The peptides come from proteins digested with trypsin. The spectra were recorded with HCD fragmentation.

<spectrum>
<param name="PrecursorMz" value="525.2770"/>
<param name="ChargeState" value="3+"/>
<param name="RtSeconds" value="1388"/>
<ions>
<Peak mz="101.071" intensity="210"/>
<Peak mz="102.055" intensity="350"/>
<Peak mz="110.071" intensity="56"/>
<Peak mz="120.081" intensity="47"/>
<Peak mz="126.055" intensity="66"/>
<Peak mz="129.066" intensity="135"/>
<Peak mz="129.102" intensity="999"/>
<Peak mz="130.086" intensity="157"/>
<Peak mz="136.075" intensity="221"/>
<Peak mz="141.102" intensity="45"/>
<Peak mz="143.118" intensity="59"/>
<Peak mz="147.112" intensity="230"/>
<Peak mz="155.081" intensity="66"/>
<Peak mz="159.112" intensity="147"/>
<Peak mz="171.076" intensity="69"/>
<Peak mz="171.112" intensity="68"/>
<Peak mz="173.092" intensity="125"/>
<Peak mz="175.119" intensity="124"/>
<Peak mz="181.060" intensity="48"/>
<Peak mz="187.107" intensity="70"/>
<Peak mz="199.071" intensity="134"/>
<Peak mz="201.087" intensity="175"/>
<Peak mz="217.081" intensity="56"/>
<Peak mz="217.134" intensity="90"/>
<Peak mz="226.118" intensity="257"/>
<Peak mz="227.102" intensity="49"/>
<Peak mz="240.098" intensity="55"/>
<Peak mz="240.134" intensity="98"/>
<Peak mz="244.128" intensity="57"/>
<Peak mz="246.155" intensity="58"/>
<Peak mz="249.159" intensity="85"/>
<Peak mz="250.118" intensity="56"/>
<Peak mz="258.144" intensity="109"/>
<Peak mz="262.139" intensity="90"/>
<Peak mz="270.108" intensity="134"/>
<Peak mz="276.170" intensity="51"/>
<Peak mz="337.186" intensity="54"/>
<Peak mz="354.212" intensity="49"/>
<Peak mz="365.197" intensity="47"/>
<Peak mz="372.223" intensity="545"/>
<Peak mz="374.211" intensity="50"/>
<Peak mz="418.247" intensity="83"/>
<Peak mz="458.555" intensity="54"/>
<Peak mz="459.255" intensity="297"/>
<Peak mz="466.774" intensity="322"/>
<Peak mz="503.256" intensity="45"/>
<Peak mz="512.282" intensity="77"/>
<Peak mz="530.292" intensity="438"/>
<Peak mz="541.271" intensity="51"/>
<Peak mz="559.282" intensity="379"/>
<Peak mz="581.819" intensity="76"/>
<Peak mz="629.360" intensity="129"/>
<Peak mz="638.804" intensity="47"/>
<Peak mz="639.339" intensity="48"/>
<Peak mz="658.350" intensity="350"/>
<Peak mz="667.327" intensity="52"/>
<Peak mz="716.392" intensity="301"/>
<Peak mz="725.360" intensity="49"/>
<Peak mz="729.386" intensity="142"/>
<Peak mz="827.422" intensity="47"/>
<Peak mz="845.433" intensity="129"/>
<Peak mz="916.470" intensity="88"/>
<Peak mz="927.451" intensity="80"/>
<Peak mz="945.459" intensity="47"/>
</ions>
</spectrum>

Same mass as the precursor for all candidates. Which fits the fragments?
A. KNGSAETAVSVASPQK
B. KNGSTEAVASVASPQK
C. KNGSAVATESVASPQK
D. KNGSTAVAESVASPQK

D, peptide KNGSTAVAESVASPQK.

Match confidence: secure
Peak identities: 147.112 y(1) +K, 372.223 y(3) +PQ, 459.255 y(4) +S, 530.292 y(5) +A, 629.360 y(6) +V, 716.392 y(7) +S, 845.433 y(8) +E, 916.470 y(9) +A, 559.282 b(6), 658.350 b(7) +V, 729.386 b(8) +A, 365.197 b(8)^2+, 945.459 b(10) +ES, 129.102 y(1)-H2O, 130.086 y(1)-NH3, 258.144 y(2)-NH3, 354.212 y(3)-H2O, 512.282 y(5)-H2O, 827.422 y(8)-H2O, 226.118 b(2)-NH3, 541.271 b(6)-H2O, 927.451 b(10)-H2O, 143.118 AV-CO internal, 155.081 TA-H2O internal, 159.112 SV-CO internal, 171.112 AV internal, 173.092 TA internal, 187.107 SV internal, 199.071 ES-H2O internal, 201.087 AE internal, 217.081 ES internal, 101.071 immonium Q, 102.055 immonium E